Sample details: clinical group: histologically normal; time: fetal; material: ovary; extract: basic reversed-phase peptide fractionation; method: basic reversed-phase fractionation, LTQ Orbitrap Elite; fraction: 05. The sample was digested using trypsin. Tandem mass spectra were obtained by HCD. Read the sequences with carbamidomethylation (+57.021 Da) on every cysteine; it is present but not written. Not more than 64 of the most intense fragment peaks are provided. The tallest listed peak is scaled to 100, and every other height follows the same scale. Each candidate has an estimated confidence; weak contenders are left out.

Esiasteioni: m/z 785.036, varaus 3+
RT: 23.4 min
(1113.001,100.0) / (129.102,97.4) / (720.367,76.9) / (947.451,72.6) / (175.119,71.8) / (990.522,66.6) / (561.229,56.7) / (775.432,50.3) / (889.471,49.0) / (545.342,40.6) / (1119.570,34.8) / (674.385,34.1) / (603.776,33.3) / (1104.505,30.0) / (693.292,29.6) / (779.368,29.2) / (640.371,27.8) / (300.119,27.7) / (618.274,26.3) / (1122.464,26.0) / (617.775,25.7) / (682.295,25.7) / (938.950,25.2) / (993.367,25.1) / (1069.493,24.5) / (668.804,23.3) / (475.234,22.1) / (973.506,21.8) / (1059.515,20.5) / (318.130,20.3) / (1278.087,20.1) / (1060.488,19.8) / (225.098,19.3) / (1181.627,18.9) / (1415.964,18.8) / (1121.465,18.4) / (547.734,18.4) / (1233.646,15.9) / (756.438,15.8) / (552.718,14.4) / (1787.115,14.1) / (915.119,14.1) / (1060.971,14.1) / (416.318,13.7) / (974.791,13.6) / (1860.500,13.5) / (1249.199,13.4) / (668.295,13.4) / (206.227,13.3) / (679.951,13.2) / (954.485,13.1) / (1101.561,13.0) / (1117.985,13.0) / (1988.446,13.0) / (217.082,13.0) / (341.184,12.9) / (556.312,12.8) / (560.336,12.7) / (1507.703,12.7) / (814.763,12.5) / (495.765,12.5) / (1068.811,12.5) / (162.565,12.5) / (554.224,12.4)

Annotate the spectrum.
175.119 = y1, 545.342 = y4, 674.385 = y5, 775.432 = y6, 889.471 = y7, 990.522 = y8, 495.765 = y8(2+), 1119.570 = y9, 947.451 = y15(2+), 1069.493 = y17(2+), 1113.001 = y18(2+), 1121.465 = b9, 561.229 = b9(2+), 617.775 = b10(2+), 682.295 = b11(2+), 973.506 = y8-NH3, 1101.561 = y9-H2O, 938.950 = y15-NH3(2+), 1060.488 = y17-H2O(2+), 1060.971 = y17-NH3(2+), 1104.505 = y18-NH3(2+), 552.718 = b9-NH3(2+), 779.368 = precursor-NH3(3+), 217.082 = internal SE, 618.274 = b10(2+) M+1

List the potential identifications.
KSEDCRESEIETNTELKER
Confidence: very strong